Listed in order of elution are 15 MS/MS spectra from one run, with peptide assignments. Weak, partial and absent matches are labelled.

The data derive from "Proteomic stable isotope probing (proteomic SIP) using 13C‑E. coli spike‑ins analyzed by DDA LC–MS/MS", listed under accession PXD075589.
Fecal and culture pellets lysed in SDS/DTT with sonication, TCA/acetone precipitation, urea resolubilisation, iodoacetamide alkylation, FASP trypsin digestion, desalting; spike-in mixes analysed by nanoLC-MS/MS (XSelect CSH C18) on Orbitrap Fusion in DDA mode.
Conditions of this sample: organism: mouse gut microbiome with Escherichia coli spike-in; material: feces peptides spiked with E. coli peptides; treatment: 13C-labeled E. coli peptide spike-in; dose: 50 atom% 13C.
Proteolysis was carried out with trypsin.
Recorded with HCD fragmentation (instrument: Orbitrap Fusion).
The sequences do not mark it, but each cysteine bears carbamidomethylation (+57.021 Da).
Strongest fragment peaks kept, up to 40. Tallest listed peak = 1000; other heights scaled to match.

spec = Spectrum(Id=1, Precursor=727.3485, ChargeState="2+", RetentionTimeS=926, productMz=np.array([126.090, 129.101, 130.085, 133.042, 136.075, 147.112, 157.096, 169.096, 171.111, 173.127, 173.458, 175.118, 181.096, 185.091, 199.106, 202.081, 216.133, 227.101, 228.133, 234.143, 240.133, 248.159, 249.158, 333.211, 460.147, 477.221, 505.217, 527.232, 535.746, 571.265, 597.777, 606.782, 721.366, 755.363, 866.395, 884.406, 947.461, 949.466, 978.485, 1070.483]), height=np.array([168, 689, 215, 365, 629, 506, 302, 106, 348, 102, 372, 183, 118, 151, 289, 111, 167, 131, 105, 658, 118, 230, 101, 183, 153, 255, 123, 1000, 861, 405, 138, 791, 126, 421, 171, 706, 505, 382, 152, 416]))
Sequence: YGFHGTSHSFVSK - 0.90
Share of listed intensity explained: 29%; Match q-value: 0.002
Fragment ions: 147.112 y1, 234.143 y2, 333.211 y3, 949.466 y9, 505.217 b4, 129.101 y1-H2O, 130.085 y1-NH3, 216.133 y2-H2O, 477.221 a4, 136.075 Imm-Y

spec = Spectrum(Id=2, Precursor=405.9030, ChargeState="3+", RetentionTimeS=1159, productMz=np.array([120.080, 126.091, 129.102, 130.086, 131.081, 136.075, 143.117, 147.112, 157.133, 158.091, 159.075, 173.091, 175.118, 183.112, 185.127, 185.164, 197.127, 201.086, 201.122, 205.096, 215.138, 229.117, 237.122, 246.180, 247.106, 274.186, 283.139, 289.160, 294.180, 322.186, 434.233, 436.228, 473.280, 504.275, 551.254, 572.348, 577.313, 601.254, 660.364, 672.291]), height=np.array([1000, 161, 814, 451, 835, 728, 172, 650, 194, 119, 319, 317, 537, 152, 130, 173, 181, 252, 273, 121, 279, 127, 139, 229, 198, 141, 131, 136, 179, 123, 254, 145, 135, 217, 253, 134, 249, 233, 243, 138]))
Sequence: SAAEADKLAIVK - 0.90
Share of listed intensity explained: 29%; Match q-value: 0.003
Fragment ions: 147.112 y1, 246.180 y2, 159.075 b2, 129.102 y1-H2O, 130.086 y1-NH3, 131.081 a2

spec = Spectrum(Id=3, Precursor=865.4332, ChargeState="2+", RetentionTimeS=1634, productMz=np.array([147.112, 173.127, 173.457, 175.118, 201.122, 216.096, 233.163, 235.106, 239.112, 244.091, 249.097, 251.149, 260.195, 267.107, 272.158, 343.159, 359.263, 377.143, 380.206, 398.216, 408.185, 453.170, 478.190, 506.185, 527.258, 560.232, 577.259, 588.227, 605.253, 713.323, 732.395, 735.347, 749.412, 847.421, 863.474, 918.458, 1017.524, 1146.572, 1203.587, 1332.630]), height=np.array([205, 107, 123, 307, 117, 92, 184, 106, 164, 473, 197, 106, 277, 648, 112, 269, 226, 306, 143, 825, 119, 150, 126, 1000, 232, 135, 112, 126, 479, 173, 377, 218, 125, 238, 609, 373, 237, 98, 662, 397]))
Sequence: FLHEGEVADTQTNLR - 0.99
Share of listed intensity explained: 53%; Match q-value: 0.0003
Fragment ions: 175.118 y1, 732.395 y6, 847.421 y7, 918.458 y8, 1017.524 y9, 1146.572 y10, 1203.587 y11, 1332.630 y12, 735.347 y13++, 398.216 b3, 527.258 b4, 713.323 b6, 380.206 b3-H2O, 233.163 a2, 216.096 internal TN, 239.112 internal HE-CO, 249.097 internal HE-H2O, 251.149 internal LH, 267.107 internal HE, 453.170 internal HEGE

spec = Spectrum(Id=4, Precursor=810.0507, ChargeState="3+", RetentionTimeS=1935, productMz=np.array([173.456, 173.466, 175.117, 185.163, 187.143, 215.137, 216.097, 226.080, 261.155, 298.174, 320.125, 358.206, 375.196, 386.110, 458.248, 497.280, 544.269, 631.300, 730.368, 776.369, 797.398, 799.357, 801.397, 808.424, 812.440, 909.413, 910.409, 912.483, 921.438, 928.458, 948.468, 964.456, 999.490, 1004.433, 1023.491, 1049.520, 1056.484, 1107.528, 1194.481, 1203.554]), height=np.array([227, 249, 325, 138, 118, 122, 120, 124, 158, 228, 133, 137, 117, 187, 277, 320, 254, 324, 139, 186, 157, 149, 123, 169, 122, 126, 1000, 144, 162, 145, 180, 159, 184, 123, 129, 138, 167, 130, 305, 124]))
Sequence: GVENTSGPLGQGHTM[Oxidation]AVGCAIAER - 0.60
Fragment ions: 175.117 y1, 375.196 y3, 776.369 y7, 964.456 y19++, 928.458 y9-H2O, 1023.491 b11-NH3

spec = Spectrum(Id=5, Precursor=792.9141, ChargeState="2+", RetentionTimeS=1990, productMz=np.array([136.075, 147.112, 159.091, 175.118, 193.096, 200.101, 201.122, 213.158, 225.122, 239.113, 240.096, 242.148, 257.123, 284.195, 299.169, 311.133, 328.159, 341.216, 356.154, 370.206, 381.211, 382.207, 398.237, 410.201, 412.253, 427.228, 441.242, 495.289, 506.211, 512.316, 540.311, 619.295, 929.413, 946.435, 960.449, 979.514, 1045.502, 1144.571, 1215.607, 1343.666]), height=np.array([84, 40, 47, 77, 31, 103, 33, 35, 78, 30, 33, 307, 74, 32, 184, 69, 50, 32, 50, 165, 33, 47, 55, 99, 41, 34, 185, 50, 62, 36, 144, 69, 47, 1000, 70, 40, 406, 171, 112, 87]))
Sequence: LQQAVVPTEIGCNR - 0.99
Share of listed intensity explained: 79%; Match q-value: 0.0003
Fragment ions: 175.118 y1, 506.211 y4, 619.295 y5, 946.435 y8, 1045.502 y9, 1144.571 y10, 1215.607 y11, 1343.666 y12, 242.148 b2, 370.206 b3, 441.242 b4, 540.311 b5, 929.413 y8-NH3, 225.122 b2-NH3, 512.316 a5, 200.101 internal QA, 257.123 internal QQ, 299.169 internal QAV, 328.159 internal QQA, 398.237 internal QAVV, 427.228 internal QQAV

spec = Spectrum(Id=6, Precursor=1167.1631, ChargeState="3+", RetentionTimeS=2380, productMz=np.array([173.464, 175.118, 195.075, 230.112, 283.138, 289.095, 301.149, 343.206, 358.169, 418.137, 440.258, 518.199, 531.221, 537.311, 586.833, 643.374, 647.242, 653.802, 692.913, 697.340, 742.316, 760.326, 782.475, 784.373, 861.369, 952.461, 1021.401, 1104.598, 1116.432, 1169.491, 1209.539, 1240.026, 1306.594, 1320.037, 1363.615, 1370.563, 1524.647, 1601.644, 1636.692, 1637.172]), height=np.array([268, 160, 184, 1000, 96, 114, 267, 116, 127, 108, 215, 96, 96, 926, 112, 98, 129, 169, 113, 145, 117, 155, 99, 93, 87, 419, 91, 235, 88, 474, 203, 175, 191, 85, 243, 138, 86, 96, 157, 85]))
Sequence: TQAGCEITCPDNSHYELCGPPCPASCPPPAR - 0.99
Share of listed intensity explained: 72%; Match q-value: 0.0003
Fragment ions: 175.118 y1, 343.206 y3, 440.258 y4, 537.311 y5, 697.340 y6, 784.373 y7, 952.461 y9, 1209.539 y11, 1306.594 y12, 653.802 y12++, 1363.615 y13, 1240.026 y22++, 1320.037 y23++, 1370.563 y24++, 230.112 b2, 301.149 b3, 358.169 b4, 518.199 b5, 647.242 b6, 760.326 b7, 861.369 b8, 1021.401 b9, 283.138 b3-H2O, 742.316 b7-H2O, 289.095 internal AGC, 418.137 internal AGCE

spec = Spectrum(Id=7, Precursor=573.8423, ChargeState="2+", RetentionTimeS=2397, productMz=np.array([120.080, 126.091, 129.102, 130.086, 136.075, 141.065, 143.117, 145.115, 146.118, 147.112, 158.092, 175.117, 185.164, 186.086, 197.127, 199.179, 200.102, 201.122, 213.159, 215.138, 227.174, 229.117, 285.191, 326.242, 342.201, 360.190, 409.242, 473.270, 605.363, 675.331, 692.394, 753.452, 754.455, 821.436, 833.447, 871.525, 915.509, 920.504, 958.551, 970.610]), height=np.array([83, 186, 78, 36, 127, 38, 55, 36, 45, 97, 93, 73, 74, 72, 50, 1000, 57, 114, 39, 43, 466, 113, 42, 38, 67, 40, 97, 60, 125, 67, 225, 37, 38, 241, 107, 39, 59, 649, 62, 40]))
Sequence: LIVESPVYVK - 0.99
Share of listed intensity explained: 73%; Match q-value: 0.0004
Fragment ions: 147.112 y1, 409.242 y3, 605.363 y5, 692.394 y6, 821.436 y7, 920.504 y8, 227.174 b2, 326.242 b3, 129.102 y1-H2O, 130.086 y1-NH3, 199.179 a2, 185.164 internal IV-CO, 197.127 internal PV, 201.122 internal VE-CO, 213.159 internal IV, 229.117 internal VE, 342.201 internal IVE, 360.190 internal PVY, 136.075 Imm-Y

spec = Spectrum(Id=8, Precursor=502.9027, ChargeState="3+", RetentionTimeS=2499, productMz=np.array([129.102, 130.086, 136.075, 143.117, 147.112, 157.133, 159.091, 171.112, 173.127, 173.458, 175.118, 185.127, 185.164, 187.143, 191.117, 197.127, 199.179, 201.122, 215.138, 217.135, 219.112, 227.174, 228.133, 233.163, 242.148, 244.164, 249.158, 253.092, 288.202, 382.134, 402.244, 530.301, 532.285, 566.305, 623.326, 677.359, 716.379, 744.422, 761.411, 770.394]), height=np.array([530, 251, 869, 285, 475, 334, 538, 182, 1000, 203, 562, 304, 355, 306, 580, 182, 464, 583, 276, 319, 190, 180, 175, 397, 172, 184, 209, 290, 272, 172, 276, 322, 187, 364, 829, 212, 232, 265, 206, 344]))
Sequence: AFHDEHFGPFFR - 0.90
Share of listed intensity explained: 22%; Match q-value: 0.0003
Fragment ions: 175.118 y1, 566.305 y4, 623.326 y5, 770.394 y6, 219.112 b2, 191.117 a2, 382.134 internal HDE

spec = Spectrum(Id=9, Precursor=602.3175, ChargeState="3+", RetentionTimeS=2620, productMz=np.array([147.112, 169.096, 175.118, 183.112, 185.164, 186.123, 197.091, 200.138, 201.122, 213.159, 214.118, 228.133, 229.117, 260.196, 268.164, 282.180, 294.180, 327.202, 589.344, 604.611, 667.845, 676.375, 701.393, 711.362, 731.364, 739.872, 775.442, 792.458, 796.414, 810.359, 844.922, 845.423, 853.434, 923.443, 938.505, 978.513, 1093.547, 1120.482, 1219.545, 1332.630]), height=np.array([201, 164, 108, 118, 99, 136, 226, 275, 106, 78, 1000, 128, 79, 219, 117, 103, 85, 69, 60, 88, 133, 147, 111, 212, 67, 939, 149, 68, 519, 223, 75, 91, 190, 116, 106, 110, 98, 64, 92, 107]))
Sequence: VNIGSSFENRPMNVLK - 0.99
Share of listed intensity explained: 69%; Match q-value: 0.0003
Fragment ions: 147.112 y1, 260.196 y2, 701.393 y6, 667.845 y11++, 711.362 y12++, 739.872 y13++, 796.414 y14++, 853.434 y15++, 214.118 b2, 327.202 b3, 1332.630 b12, 731.364 y13-NH3++, 844.922 y15-NH3++, 197.091 b2-NH3, 186.123 a2, 185.164 internal VL-CO, 200.138 internal NI-CO, 213.159 internal VL, 228.133 internal NI, 845.423 y15-NH3++ M+1

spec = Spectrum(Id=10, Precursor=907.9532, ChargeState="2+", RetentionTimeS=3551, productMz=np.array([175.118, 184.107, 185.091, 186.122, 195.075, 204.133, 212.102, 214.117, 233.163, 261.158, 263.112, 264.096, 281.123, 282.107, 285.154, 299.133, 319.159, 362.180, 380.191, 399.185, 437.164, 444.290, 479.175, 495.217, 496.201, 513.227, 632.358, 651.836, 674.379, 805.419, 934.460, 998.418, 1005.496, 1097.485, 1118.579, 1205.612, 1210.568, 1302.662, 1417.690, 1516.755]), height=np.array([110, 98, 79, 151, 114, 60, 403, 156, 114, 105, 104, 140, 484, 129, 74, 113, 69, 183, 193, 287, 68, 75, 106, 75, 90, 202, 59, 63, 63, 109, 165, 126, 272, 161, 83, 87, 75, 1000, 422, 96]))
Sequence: NPSVDPSLAEMTEVAVR - 0.99
Share of listed intensity explained: 73%; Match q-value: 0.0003
Fragment ions: 175.118 y1, 444.290 y4, 674.379 y6, 805.419 y7, 934.460 y8, 1005.496 y9, 1118.579 y10, 1205.612 y11, 1302.662 y12, 651.836 y12++, 1417.690 y13, 1516.755 y14, 212.102 b2, 299.133 b3, 513.227 b5, 195.075 b2-NH3, 281.123 b3-H2O, 282.107 b3-NH3, 380.191 b4-H2O, 495.217 b5-H2O, 496.201 b5-NH3, 184.107 a2, 185.091 internal PS, 399.185 internal PSVD

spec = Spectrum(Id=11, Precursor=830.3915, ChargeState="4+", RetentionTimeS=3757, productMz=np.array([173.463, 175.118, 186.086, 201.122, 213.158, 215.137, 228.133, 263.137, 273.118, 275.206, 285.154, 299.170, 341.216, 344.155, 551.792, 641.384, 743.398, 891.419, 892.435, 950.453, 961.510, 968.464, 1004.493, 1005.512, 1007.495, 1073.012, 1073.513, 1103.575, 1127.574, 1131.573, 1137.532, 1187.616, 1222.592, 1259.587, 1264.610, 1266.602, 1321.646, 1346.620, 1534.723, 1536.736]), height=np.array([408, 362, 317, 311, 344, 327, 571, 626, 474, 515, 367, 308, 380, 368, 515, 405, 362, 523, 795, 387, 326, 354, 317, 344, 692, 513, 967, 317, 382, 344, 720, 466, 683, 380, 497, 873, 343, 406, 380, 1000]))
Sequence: ASNAGGVACSGLEMSQNAEHLSWTLEEVDKK - 0.90
Share of listed intensity explained: 34%; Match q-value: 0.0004
Fragment ions: 275.206 y2, 961.510 y8, 1007.495 y17++, 1073.012 y18++, 1137.532 y19++, 1222.592 y21++, 273.118 b3, 344.155 b4, 186.086 internal AGG, 228.133 internal GVA, 285.154 internal AGGV, 1073.513 y18++ M+1

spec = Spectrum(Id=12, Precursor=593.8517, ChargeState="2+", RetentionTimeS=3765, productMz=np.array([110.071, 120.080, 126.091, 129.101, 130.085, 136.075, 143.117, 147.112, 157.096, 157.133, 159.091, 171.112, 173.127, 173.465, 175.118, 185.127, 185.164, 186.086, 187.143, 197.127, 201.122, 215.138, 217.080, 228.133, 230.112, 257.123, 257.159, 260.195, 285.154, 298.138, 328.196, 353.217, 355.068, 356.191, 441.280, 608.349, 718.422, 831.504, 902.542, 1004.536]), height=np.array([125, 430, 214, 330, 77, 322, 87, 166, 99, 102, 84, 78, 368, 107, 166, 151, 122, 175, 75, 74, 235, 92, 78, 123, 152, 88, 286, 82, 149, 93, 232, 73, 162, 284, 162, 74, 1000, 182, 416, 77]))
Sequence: GAGVAIPVFSLR - 0.90
Share of listed intensity explained: 47%; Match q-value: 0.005
Fragment ions: 175.118 y1, 718.422 y6, 831.504 y7, 902.542 y8, 186.086 b3, 285.154 b4, 356.191 b5, 257.159 a4, 328.196 a5, 228.133 internal AGV, 120.080 Imm-F

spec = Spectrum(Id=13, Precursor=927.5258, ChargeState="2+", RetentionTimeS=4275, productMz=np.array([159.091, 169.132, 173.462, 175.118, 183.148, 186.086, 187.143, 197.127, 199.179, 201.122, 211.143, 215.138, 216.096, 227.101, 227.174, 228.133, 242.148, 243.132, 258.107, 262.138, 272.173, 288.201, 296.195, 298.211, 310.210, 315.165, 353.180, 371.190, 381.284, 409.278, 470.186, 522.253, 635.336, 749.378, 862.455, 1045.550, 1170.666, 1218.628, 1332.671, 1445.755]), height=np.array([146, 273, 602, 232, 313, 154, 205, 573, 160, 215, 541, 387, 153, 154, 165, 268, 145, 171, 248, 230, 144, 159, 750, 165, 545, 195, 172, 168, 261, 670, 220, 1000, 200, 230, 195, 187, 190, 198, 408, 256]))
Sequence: IPVVLNGGEIVNLPYEK - 0.90
Share of listed intensity explained: 36%; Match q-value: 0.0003
Fragment ions: 862.455 y7, 1218.628 y11, 1332.671 y12, 1445.755 y13, 211.143 b2, 310.210 b3, 409.278 b4, 183.148 a2, 381.284 a4, 296.195 internal PVV

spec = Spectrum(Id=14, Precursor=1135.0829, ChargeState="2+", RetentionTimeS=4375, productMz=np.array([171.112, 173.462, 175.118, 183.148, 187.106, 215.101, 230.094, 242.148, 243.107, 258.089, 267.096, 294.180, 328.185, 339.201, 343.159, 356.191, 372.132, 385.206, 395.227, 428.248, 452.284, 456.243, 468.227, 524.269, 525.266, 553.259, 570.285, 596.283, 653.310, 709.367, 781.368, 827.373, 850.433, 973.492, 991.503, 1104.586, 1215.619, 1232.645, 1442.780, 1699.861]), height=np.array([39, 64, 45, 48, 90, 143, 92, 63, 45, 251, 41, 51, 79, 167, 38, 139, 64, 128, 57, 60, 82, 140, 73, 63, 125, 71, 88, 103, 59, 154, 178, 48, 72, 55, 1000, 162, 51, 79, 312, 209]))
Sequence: DVLGANPCPIQIPIGAEETFK - 0.99
Share of listed intensity explained: 93%; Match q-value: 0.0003
Fragment ions: 294.180 y2, 395.227 y3, 524.269 y4, 653.310 y5, 781.368 y7, 991.503 y9, 1104.586 y10, 1232.645 y11, 1442.780 y13, 1699.861 y15, 850.433 y15++, 215.101 b2, 328.185 b3, 385.206 b4, 456.243 b5, 570.285 b6, 827.373 b8, 973.492 y9-H2O, 1215.619 y11-NH3, 553.259 b6-NH3, 187.106 a2, 428.248 a5, 171.112 internal LG, 230.094 internal PC-CO, 242.148 internal IQ, 243.107 internal GAN, 258.089 internal PC, 339.201 internal PIQ, 356.191 internal LGAN, 372.132 internal NPC, 452.284 internal PIQI, 468.227 internal PCPI, 596.283 internal PCPIQ, 709.367 internal PCPIQI

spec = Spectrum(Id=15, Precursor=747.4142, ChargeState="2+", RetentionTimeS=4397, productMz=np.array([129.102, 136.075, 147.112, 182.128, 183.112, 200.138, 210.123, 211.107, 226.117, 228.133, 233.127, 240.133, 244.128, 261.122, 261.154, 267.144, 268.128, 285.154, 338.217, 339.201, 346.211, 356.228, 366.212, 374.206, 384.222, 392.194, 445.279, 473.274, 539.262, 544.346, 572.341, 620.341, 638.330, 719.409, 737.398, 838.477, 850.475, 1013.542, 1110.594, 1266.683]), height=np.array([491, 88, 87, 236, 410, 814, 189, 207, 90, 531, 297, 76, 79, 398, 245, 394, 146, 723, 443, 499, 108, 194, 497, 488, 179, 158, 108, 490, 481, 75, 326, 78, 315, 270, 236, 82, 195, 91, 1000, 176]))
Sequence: QVGVPYIVVFMNK - 0.99
Share of listed intensity explained: 83%; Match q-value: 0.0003
Fragment ions: 147.112 y1, 261.154 y2, 392.194 y3, 539.262 y4, 638.330 y5, 737.398 y6, 850.475 y7, 1013.542 y8, 1110.594 y9, 1266.683 y11, 228.133 b2, 285.154 b3, 384.222 b4, 129.102 y1-H2O, 244.128 y2-NH3, 210.123 b2-H2O, 211.107 b2-NH3, 267.144 b3-H2O, 268.128 b3-NH3, 366.212 b4-H2O, 838.477 b8-H2O, 200.138 a2, 356.228 a4, 233.127 internal PY-CO, 261.122 internal PY, 346.211 internal VVF, 374.206 internal PYI, 473.274 internal VPYI, 572.341 internal PYIVV, 719.409 internal PYIVVF, 136.075 Imm-Y